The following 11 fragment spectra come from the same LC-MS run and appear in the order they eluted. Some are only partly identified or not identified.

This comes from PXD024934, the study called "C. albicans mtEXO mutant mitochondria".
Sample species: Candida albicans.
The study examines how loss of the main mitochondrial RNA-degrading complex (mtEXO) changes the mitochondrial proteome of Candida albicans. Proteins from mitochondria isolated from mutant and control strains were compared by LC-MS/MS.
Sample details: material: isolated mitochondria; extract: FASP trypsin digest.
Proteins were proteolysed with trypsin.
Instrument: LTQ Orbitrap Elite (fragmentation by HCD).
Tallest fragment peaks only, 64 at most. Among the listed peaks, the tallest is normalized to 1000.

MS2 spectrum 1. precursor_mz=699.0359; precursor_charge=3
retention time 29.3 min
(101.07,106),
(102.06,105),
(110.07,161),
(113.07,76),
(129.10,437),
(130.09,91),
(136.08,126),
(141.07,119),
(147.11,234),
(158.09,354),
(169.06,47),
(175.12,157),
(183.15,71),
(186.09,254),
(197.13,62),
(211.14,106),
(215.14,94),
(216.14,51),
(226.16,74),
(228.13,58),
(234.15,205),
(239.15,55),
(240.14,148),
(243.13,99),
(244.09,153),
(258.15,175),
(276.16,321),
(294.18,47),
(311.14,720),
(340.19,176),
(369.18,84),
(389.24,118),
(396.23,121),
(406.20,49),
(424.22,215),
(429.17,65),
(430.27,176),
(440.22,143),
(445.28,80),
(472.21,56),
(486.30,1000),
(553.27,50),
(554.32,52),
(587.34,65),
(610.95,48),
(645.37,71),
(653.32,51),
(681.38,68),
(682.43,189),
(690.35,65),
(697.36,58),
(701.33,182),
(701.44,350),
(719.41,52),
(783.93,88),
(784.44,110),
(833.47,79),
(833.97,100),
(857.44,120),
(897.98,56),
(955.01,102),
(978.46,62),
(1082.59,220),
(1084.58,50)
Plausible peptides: {"NANEVEVQKPKPDSQPVSK selected as M+1": 0.99}
Interpreted peaks: 101.07: immonium Q | 102.06: immonium E | 129.10: y1-H2O+ | 130.09: y1-NH3+ | 147.11: y1+ | 158.09: a2+ | 169.06: b2-NH3+ | 186.09: b2+ | 216.14: y2-H2O+ | 234.15: y2+ | 429.17: b4+ | 430.27: y4+ | 472.21: NEVE internal | 645.37: y6+ | 719.41: y13++ | 783.93: y14++ | 784.44: y14++ isotope | 833.47: y15++ | 833.97: y15++ isotope | 857.44: y8+ | 897.98: y16++ | 955.01: y17++ | 1082.59: y10+

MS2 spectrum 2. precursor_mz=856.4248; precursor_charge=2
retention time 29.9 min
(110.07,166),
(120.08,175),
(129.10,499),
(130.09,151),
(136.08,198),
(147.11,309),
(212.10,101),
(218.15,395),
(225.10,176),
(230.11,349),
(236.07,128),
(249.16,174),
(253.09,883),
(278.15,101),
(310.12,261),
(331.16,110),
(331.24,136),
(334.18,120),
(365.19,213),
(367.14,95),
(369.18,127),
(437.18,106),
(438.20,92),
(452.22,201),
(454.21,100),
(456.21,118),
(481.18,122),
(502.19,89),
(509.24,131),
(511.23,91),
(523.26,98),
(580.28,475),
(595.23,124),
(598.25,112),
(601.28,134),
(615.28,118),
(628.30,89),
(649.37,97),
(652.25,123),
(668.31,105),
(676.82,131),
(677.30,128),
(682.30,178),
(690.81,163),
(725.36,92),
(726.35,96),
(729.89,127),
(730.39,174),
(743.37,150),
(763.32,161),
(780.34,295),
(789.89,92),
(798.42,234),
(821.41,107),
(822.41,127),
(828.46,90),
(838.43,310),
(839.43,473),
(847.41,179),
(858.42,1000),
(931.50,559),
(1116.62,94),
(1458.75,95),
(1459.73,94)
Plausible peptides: {"DHGGNNGKPNAGNFIAK selected as M+1": 0.99}
Interpreted peaks: 110.07: immonium H | 120.08: immonium F | 129.10: y1-H2O+ | 130.09: y1-NH3+ | 147.11: y1+ | 212.10: PN internal | 218.15: y2+ | 225.10: a2+ | 253.09: b2+ | 310.12: b3+ | 331.24: y3+ | 367.14: b4+ | 454.21: PNAGN internal | 481.18: b5+ | 595.23: b6+ | 601.28: PNAGNF internal | 649.37: y6+ | 652.25: b7+ | 682.30: b14-NH3++ | 690.81: b14++ | 729.89: y15++ | 730.39: y15++ isotope | 763.32: b8-NH3+ | 780.34: b8+ | 789.89: y16-NH3++ | 798.42: y16++ | 847.41: prec-NH3++ | 931.50: y9+ | 1116.62: y11+ | 1458.75: y15+

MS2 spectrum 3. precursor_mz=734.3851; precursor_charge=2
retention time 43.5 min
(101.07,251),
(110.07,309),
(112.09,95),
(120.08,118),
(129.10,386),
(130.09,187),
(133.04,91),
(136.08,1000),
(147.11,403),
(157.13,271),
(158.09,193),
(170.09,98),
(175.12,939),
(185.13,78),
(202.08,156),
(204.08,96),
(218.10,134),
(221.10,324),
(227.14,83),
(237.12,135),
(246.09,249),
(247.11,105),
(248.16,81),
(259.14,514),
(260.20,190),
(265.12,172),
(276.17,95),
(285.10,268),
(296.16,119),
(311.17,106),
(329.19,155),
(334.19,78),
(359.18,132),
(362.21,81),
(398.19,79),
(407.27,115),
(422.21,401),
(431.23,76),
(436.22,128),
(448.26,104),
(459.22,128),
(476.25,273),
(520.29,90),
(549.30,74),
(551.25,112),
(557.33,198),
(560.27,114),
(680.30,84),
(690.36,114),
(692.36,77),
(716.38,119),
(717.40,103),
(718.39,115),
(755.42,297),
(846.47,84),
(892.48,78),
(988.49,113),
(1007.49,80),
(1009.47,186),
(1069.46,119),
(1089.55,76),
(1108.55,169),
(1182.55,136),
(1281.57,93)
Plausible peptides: {"YTLTGQTHYVQR selected as M+1": 0.25}
Interpreted peaks: 101.07: immonium Q | 110.07: immonium H | 112.09: immonium R-NH3 | 136.08: immonium Y | 158.09: y1-NH3+ | 175.12: y1+ | 237.12: a2+ | 247.11: b2-H2O+ | 265.12: b2+ | 988.49: y8+ | 1089.55: y9+

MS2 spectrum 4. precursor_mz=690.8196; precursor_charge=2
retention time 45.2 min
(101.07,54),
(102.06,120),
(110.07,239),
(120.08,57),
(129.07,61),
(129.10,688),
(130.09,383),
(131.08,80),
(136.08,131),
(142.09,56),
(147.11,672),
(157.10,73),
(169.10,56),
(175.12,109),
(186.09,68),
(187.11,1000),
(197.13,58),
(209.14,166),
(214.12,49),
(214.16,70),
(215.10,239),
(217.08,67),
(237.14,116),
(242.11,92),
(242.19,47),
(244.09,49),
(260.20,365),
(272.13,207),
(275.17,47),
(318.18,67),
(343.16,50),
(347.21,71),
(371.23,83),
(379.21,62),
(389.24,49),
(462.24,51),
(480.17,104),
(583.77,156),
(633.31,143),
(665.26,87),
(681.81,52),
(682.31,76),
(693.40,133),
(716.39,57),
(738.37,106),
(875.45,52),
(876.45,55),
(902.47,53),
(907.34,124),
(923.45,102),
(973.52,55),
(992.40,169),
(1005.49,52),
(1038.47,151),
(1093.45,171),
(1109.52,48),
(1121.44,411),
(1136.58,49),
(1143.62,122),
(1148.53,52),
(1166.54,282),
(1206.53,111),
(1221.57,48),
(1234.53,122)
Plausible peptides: {"DVGADGQPTEELK + a sodium ion in place of a proton (+21.982 Da) (site open)": 0.90}
Interpreted peaks: 101.07: immonium Q | 102.06: immonium E | 129.07: GA internal | 129.10: y1-H2O+ | 130.09: y1-NH3+ | 147.11: y1+ | 157.10: VG internal | 186.09: GQ internal | 187.11: a2+ | 215.10: b2+ | 242.19: y2-H2O+ | 260.20: y2+ | 272.13: b3+ | 343.16: b4+ | 371.23: y3-H2O+ | 389.24: y3+ | 480.17: b5+ | 583.77: y11++ | 633.31: y12++ | 665.26: b7+ | 681.81: prec-H2O++ | 682.31: prec-NH3++ | 716.39: y6+ | 992.40: b10+ | 1038.47: y9+ | 1093.45: a11+ | 1109.52: y10+ | 1121.44: b11+ | 1148.53: y11-H2O+ | 1166.54: y11+ | 1206.53: a12+ | 1234.53: b12+

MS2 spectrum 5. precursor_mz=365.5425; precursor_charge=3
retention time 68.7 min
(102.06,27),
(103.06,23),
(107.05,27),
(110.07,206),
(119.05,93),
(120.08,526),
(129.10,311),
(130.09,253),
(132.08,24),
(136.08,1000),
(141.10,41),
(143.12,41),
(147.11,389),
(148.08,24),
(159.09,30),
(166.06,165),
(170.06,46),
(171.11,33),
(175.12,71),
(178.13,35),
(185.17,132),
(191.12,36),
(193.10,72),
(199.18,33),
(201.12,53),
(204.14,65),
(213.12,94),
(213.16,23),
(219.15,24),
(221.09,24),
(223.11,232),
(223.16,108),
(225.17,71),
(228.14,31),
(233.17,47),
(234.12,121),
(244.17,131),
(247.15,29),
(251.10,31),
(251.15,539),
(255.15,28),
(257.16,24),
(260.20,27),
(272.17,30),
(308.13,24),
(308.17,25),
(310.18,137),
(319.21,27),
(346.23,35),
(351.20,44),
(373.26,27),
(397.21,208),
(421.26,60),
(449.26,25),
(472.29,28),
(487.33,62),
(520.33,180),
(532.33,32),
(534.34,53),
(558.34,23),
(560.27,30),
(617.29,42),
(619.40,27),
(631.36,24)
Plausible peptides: {"IHILGYSYK selected as M+1": 0.99}
Interpreted peaks: 110.07: immonium H | 129.10: y1-H2O+ | 130.09: y1-NH3+ | 136.08: immonium Y | 143.12: LG-CO internal | 147.11: y1+ | 171.11: LG internal | 193.10: GY-CO internal | 221.09: GY internal | 223.11: YS-CO internal | 223.16: a2+ | 251.10: YS internal | 251.15: b2+ | 308.13: GYS internal | 310.18: y2+ | 346.23: b3-H2O+ | 397.21: y3+ | 421.26: HILG internal | 534.34: b5+ | 560.27: y4+ | 617.29: y5+

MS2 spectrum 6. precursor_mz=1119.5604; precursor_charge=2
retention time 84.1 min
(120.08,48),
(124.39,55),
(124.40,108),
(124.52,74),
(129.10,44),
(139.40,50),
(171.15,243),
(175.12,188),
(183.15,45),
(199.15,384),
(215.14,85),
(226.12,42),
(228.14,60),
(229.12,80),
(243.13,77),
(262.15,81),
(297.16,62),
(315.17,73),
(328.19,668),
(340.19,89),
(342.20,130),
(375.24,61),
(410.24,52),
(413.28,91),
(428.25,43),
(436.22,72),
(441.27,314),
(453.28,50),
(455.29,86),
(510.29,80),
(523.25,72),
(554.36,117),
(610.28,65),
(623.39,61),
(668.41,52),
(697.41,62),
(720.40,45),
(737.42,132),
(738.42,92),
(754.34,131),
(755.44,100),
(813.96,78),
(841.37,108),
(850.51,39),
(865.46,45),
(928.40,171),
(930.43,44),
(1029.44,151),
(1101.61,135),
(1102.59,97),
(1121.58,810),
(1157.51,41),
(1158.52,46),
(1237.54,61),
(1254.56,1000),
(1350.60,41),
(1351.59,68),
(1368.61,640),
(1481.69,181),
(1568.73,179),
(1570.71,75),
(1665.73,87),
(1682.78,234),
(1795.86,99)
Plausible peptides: {"VVEILNSINPQTSSGSSSSSSR selected as M+2": 0.99}
Interpreted peaks: 171.15: a2+ | 175.12: y1+ | 199.15: b2+ | 215.14: EI-CO internal | 226.12: PQ internal | 228.14: LN internal | 229.12: VE internal | 243.13: EI internal | 262.15: y2+ | 297.16: LNS-H2O internal | 315.17: LNS internal | 328.19: b3+ | 342.20: VEI internal | 413.28: a4+ | 428.25: ILNS internal | 436.22: y4+ | 441.27: b4+ | 455.29: VEIL internal | 523.25: y5+ | 554.36: b5+ | 610.28: y6+ | 668.41: b6+ | 737.42: b7-H2O+ | 738.42: b7-NH3+ | 754.34: y8+ | 755.44: b7+ | 841.37: y9+ | 850.51: b8-H2O+ | 928.40: y10+ | 1029.44: y11+ | 1157.51: y12+ | 1158.52: y12+ isotope | 1237.54: y13-NH3+ | 1254.56: y13+ | 1350.60: y14-H2O+ | 1351.59: y14-NH3+ | 1368.61: y14+ | 1481.69: y15+ | 1568.73: y16+ | 1665.73: y17-NH3+ | 1682.78: y17+ | 1795.86: y18+

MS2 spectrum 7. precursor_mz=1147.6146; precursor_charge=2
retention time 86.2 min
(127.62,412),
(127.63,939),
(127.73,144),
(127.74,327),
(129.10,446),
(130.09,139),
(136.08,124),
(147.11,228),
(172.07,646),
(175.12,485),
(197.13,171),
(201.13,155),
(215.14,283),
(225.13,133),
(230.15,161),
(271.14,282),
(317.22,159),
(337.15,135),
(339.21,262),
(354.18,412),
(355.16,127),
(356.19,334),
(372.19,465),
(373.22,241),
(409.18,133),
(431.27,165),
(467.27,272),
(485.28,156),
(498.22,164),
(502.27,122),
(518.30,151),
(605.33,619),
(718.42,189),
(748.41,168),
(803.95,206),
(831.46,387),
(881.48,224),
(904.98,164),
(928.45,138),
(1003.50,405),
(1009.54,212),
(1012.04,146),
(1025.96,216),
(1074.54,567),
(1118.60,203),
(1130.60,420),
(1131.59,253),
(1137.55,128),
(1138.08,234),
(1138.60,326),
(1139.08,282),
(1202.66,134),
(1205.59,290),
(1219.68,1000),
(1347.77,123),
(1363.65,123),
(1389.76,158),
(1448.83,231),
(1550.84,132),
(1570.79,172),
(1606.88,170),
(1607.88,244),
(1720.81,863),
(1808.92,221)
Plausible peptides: {"GNVTLSDGTTKPIQYISSNGLK selected as M+1": 0.99}
Interpreted peaks: 129.10: y1-H2O+ | 130.09: y1-NH3+ | 136.08: immonium Y | 147.11: y1+ | 172.07: b2+ | 197.13: TL-H2O internal | 201.13: VT internal | 215.14: TL internal | 230.15: TK internal | 271.14: b3+ | 317.22: y3+ | 339.21: PIQ internal | 354.18: b4-H2O+ | 355.16: b4-NH3+ | 372.19: b4+ | 431.27: y4+ | 467.27: b5-H2O+ | 485.28: b5+ | 502.27: PIQY internal | 518.30: y5+ | 605.33: y6+ | 718.42: y7+ | 803.95: y15++ | 881.48: y8+ | 904.98: y17++ | 928.45: b10-H2O+ | 1009.54: y9+ | 1012.04: y19++ | 1074.54: b11+ | 1118.60: y21++ | 1138.60: prec-NH3++ | 1202.66: y11-NH3+ | 1219.68: y11+ | 1347.77: y12+ | 1448.83: y13+ | 1606.88: y15+ | 1607.88: y15+ isotope | 1808.92: y17+

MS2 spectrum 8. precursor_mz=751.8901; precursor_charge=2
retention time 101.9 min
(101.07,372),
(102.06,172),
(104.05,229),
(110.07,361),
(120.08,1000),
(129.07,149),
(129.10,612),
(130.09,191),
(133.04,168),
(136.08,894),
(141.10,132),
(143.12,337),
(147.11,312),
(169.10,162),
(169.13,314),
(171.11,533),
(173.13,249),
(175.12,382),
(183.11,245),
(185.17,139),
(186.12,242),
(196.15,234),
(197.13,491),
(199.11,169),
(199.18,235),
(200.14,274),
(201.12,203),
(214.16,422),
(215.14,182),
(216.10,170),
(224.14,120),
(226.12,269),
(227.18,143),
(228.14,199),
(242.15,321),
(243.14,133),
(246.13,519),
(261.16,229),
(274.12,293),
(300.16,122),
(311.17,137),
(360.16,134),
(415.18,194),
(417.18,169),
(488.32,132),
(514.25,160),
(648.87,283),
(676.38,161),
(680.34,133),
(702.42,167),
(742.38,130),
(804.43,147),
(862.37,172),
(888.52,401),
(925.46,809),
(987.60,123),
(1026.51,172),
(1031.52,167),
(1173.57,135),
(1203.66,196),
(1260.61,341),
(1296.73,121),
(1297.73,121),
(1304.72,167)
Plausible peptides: {"QLSFTPAYFNTGR selected as M+1": 0.60}
Interpreted peaks: 101.07: a1+ | 120.08: immonium F | 136.08: immonium Y | 175.12: y1+ | 214.16: a2+ | 224.14: b2-H2O+ | 242.15: b2+ | 311.17: b3-H2O+ | 742.38: prec-H2O++ | 925.46: y8+ | 1026.51: y9+ | 1173.57: y10+ | 1260.61: y11+

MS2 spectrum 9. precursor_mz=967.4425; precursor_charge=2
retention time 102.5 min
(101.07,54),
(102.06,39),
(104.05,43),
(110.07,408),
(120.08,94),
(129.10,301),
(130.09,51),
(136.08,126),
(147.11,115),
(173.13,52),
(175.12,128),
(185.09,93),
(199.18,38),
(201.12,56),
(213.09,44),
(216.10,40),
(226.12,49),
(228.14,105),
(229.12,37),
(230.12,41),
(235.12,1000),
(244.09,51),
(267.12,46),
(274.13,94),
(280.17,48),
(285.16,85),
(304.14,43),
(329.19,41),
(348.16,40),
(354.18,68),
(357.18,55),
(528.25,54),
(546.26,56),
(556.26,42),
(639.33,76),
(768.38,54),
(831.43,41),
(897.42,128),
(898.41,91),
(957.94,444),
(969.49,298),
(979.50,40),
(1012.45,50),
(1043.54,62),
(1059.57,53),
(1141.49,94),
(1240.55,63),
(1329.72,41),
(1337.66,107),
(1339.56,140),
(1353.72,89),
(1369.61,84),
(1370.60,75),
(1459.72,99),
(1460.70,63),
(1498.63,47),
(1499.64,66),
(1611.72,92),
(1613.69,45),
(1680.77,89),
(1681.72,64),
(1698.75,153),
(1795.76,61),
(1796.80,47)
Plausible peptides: {"HPSLEEVEDEESVMFR selected as M+1": 0.99}
Interpreted peaks: 102.06: immonium E | 104.05: immonium M | 110.07: immonium H | 120.08: immonium F | 173.13: SL-CO internal | 175.12: y1+ | 185.09: PS internal | 201.12: SL internal | 229.12: EV internal | 235.12: b2+ | 304.14: b3-H2O+ | 546.26: b5-H2O+ | 556.26: PSLEE internal | 639.33: y5+ | 768.38: y6+ | 897.42: y7+ | 898.41: y15++ | 957.94: prec-H2O++ | 1012.45: y8+ | 1141.49: y9+ | 1240.55: y10+ | 1369.61: y11+ | 1498.63: y12+ | 1499.64: y12+ isotope | 1611.72: y13+ | 1680.77: y14-H2O+ | 1681.72: y14-NH3+ | 1698.75: y14+

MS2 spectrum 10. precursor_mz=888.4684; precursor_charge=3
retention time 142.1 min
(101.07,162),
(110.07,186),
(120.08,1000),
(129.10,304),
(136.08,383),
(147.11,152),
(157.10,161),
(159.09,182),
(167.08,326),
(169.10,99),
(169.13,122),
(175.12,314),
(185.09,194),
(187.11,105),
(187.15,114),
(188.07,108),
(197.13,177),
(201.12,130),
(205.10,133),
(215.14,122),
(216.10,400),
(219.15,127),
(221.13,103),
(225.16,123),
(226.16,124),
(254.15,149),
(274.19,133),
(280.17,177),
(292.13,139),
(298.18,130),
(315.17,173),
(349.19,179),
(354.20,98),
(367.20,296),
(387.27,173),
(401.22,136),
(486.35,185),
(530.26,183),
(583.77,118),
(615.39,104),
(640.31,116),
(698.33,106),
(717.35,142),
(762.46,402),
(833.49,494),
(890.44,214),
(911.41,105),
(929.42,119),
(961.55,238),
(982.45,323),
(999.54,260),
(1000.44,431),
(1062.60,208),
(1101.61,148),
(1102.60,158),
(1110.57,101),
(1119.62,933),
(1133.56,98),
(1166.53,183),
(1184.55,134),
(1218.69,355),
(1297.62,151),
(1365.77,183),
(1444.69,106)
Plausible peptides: {"TIMHNTSGSAPSLFVGTQAFEVLVR selected as M+1": 0.99}
Interpreted peaks: 101.07: immonium Q | 110.07: immonium H | 120.08: immonium F | 129.10: VG-CO internal | 157.10: VG internal | 167.08: PS-H2O internal | 169.10: AP internal | 175.12: y1+ | 185.09: PS internal | 187.15: a2+ | 197.13: b2-H2O+ | 201.12: SL internal | 215.14: b2+ | 216.10: NT internal | 274.19: y2+ | 280.17: PSL-H2O internal | 298.18: PSL internal | 387.27: y3+ | 486.35: y4+ | 583.77: b12-H2O++ | 615.39: y5+ | 640.31: b13-H2O++ | 698.33: b6+ | 762.46: y6+ | 833.49: y7+ | 911.41: b9-H2O+ | 929.42: b9+ | 961.55: y8+ | 982.45: b10-H2O+ | 1000.44: b10+ | 1062.60: y9+ | 1101.61: y10-H2O+ | 1102.60: y10-NH3+ | 1119.62: y10+ | 1166.53: b12-H2O+ | 1184.55: b12+ | 1218.69: y11+ | 1297.62: b13+ | 1365.77: y12+ | 1444.69: b14+

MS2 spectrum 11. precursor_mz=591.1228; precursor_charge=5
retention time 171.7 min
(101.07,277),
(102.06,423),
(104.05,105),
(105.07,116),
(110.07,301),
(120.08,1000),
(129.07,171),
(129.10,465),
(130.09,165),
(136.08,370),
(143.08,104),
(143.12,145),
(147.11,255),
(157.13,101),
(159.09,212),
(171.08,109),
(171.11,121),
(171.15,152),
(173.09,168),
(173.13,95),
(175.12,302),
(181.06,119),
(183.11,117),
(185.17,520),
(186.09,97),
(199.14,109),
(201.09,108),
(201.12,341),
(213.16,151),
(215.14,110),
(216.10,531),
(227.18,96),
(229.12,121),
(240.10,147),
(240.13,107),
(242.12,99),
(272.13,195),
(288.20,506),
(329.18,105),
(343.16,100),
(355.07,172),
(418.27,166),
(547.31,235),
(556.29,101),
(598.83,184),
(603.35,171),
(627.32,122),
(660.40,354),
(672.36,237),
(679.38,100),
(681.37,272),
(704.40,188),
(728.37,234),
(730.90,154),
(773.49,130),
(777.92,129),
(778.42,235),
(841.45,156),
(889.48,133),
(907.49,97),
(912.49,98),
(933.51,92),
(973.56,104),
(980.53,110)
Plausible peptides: {"EKKPIHAEPPSFVEQSTAAEILETGIK selected as M+2": 0.90}
Interpreted peaks: 101.07: immonium Q | 102.06: a1+ | 110.07: immonium H | 120.08: immonium F | 129.10: y1-H2O+ | 130.09: y1-NH3+ | 147.11: y1+ | 201.12: y4-NH3++ | 240.13: b2-H2O+ | 272.13: AAE internal | 418.27: y4+ | 547.31: y5+ | 598.83: b11-H2O++ | 660.40: y6+ | 672.36: b12-H2O++ | 681.37: b12++ | 730.90: b13++ | 773.49: y7+ | 933.51: b8+ | 973.56: y9+